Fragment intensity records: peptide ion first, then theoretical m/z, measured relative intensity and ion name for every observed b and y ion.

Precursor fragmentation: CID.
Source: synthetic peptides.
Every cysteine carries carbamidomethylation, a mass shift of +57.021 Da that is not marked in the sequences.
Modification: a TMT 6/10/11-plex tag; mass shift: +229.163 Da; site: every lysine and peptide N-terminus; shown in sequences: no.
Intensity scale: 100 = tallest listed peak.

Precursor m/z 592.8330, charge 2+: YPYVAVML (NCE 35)
263.142  37 [y2],
362.211  7 [y3],
393.234  5 [b1],
433.248  5 [y4],
490.286  5 [b2],
532.316  2 [y5],
653.350  2 [b3],
752.418  7 [b4],
823.455  22 [b5],
922.524  100 [b6],
1053.564  2 [b7]

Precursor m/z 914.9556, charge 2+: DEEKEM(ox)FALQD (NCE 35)
345.197  10 [b1],
446.225  2 [y4],
474.240  6 [b2],
545.295  11 [b5^2],
593.293  1 [y5],
603.282  10 [b3],
618.813  8 [b6^2],
678.339  7 [y9^2],
692.347  16 [b7^2],
727.866  66 [b8^2],
740.328  4 [y6],
784.408  75 [b9^2],
848.437  100 [b10^2],
869.371  3 [y7],
960.540  6 [b4],
1089.583  13 [b5],
1226.629  4 [y8],
1236.618  4 [b6],
1355.671  3 [y9],
1383.687  2 [b7],
1454.724  4 [b8],
1484.714  5 [y10],
1567.808  4 [b9]

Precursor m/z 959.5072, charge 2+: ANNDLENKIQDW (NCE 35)
529.293  2 [b3],
561.267  1 [y4],
644.320  14 [b4],
679.377  6 [b8^2],
735.919  10 [b9^2],
757.404  3 [b5],
799.949  16 [b10^2],
809.407  2 [y11^2],
857.462  100 [b11^2],
886.447  6 [b6],
918.525  2 [y5],
1000.490  2 [b7],
1032.568  4 [y6],
1161.610  2 [y7],
1274.694  11 [y8],
1389.721  1 [y9],
1617.807  1 [y11]

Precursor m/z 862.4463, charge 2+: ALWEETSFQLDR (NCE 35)
290.146  2 [y2],
301.207  47 [b1],
403.230  4 [y3],
414.291  64 [b2],
531.289  7 [y4],
600.371  43 [b3],
678.357  14 [y5],
729.413  80 [b4],
765.389  20 [y6],
866.437  9 [y7],
959.504  27 [b6],
995.479  64 [y8],
1046.536  28 [b7],
1124.522  71 [y9],
1193.604  14 [b8],
1310.601  100 [y10],
1321.663  29 [b9],
1423.685  63 [y11],
1434.747  10 [b10],
1549.774  94 [b11]

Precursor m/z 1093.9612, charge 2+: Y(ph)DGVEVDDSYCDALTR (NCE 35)
389.251  2 [y3],
460.288  37 [y4],
473.200  9 [b1],
575.315  3 [y5],
588.227  80 [b2],
645.248  10 [b3],
735.345  6 [y6],
744.317  15 [b4],
800.351  1 [y14^2],
857.865  2 [y15^2],
873.359  29 [b5],
898.409  7 [y7],
972.428  22 [b6],
985.441  100 [y8],
1087.455  5 [b7],
1100.468  23 [y9],
1202.482  66 [b8],
1215.495  17 [y10],
1289.514  3 [b9],
1314.563  13 [y11],
1443.606  9 [y12],
1452.577  2 [b10],
1542.674  5 [y13],
1599.696  42 [y14],
1612.608  2 [b11],
1714.722  5 [y15],
1727.635  22 [b12],
1798.672  2 [b13],
1911.756  3 [b14]

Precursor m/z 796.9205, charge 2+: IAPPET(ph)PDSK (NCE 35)
343.254  23 [b1],
376.276  8 [y1],
414.291  47 [b2],
463.308  51 [y2],
511.344  3 [b3],
541.752  13 [y7^2],
590.278  8 [y8^2],
608.397  5 [b4],
625.797  4 [y9^2],
675.387  100 [y4],
737.440  10 [b5],
856.401  2 [y5],
918.453  2 [b6],
985.444  2 [y6],
1082.497  17 [y7],
1130.533  22 [b8],
1179.550  37 [y8],
1217.565  1 [b9],
1250.587  8 [y9]

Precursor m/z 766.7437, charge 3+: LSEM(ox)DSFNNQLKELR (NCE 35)
288.203  14 [y2],
739.420  100 [y10^2],
821.391  29 [b5],
978.488  14 [y14^2],
1006.014  29 [b13^2]

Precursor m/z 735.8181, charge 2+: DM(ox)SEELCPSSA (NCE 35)
345.197  2 [b1],
361.172  35 [y4],
521.202  15 [y5],
634.286  4 [y6],
708.307  6 [b4],
763.329  2 [y7],
837.350  5 [b5],
950.434  24 [b6],
1110.464  100 [b7],
1126.439  1 [y10]